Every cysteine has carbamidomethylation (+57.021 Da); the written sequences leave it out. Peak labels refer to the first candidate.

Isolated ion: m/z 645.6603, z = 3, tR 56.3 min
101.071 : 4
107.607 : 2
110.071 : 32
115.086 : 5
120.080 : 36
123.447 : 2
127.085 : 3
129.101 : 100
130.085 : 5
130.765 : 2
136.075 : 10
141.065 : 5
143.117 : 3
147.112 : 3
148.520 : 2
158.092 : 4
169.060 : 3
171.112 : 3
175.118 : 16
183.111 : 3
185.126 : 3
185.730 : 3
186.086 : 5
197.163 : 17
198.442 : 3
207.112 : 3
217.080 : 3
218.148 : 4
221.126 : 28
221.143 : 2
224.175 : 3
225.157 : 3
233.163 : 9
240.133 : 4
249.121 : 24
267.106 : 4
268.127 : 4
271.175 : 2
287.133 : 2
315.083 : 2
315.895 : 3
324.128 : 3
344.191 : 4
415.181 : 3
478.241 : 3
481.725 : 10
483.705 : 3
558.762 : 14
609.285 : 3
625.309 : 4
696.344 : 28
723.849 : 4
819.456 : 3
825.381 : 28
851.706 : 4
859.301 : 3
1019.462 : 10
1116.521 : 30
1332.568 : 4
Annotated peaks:
- y1 +R, 175.118
- y4 +TAM, 478.241
- y5 +F, 625.309
- y6 +A, 696.344
- y7 +E, 825.381
- y8++ +H, 481.725
- y9 +G, 1019.462
- y10 +P, 1116.521
- y10++, 558.762
- y11++ +T, 609.285
- b7, 819.456
- y1-NH3, 158.092
- b2-H2O, 224.175
- b2-NH3, 225.157
- internal-DT, 217.080
- internal-TF-CO, 221.126
- internal-TF, 249.121
- internal-HE, 267.106
- internal-GHE, 324.128
- immonium H, 110.071
- immonium F, 120.080
Hits:
1) KITFIDTPGHEAFTAMR (confidence 99%)
Formula: C87H135N23O25S
Monoisotopic mass: 1933.9720 Da
Mass error: -6.7 ppm
Intensity explained: 54%
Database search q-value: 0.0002
Species: Streptomyces coelicolor
Observed mass: 1933.959 Da
Stretches of unproven order: K1-D6, T14-M16

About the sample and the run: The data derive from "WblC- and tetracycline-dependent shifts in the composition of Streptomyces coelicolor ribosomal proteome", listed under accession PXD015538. Derived from Streptomyces coelicolor A3(2). Sample conditions: strain: A3(2); material: 70S ribosome fraction; genotype: wild type; treatment: untreated. Digest: trypsin. Tandem mass spectra were obtained on Q Exactive by means of HCD fragmentation.